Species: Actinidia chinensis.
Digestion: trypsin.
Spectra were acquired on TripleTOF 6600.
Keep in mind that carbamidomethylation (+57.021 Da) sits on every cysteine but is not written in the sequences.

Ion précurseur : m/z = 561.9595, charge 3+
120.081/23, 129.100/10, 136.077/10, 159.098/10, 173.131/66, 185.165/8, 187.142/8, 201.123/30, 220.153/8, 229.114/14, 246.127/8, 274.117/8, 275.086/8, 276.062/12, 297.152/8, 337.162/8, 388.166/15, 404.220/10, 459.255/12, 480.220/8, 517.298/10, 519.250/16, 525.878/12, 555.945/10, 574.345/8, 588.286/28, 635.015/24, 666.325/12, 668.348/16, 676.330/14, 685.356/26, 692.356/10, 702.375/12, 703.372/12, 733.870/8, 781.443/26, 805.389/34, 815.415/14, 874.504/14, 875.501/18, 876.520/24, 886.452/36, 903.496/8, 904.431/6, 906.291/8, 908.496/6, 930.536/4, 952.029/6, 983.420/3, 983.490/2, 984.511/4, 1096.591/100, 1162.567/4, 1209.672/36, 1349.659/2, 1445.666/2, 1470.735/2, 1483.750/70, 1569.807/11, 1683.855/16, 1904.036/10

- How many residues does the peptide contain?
  14 residues.

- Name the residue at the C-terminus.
  Arginine (R)

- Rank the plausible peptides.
  SLNCLPIANIEHFR - 99%

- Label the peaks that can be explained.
  815.415,y6
886.452,y7
1209.672,y10
685.356,y11++
1483.750,y12
201.123,b2
588.286,b5
983.490,b9
1096.591,b10
733.870,y12-NH3++
297.152,b3-H2O
173.131,a2
1683.855,prec
388.166,LNC internal
120.081,imm. F

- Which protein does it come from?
  T-complex protein 1 subunit delta (CEY00_Acc29273, A0A2R6PCL6), residues 336 to 349; it is shared, with other genes numbering 1.